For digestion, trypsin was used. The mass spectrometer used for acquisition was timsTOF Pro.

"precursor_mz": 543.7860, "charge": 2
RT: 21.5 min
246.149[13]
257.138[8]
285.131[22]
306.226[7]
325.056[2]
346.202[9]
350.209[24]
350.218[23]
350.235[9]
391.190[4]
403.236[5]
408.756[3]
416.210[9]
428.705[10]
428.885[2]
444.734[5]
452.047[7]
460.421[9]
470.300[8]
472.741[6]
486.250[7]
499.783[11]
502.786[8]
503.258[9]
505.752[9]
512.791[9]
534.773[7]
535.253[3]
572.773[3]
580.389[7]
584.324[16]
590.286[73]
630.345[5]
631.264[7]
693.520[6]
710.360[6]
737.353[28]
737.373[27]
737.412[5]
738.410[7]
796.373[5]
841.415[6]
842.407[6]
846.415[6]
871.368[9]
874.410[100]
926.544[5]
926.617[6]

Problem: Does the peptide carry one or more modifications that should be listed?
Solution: No modifications to list.

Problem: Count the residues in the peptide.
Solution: Its length is 10 residues.

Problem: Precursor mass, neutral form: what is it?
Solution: The neutral mass is 1085.557 Da, from (m/z − 1.00728) × 2.

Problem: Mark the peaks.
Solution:
503.26 → y5
590.29 → y6
737.35 → y7
874.41 → y8
350.22 → b3
841.42 → b8
428.71 → y8-H2O++
534.77 → parent-H2O++
257.14 → internal-HF-CO
285.13 → internal-HF

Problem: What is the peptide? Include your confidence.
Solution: VLHFSGAEAR [almost certain, 99%]

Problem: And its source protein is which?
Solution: Cell division protein FtsX (ftsX, A0A0H3C8Q6), residues 206 to 215.